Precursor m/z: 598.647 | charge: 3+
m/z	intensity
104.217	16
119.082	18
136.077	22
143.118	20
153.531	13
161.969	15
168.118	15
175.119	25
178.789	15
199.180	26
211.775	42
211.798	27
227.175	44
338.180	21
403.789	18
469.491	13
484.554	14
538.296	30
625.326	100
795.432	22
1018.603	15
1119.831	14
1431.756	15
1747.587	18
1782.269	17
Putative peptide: ILLTQDEDAGLSTVYR (very likely)
Modified residues: none | Formula: C78H128N20O28 | Explained intensity: 49% | Backbone bonds with an ion: 6 of 15 | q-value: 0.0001 | Source protein: Ferric uptake regulation protein (fur, Q0K502) | Protein's organism: Cupriavidus necator
Identified fragments:
- 136.077: Y immonium
- 175.119: y1
- 199.180: a2
- 227.175: b2
- 338.180: y2
- 538.296: y4
- 625.326: y5
- 795.432: y7

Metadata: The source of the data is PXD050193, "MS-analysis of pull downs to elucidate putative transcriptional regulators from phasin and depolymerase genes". The analysed material came from Cupriavidus necator H16. The protease used was trypsin. Tandem mass spectra were obtained on Q Exactive HF. Fragment peaks have been charge-reduced to 1+ wherever their charge could be determined.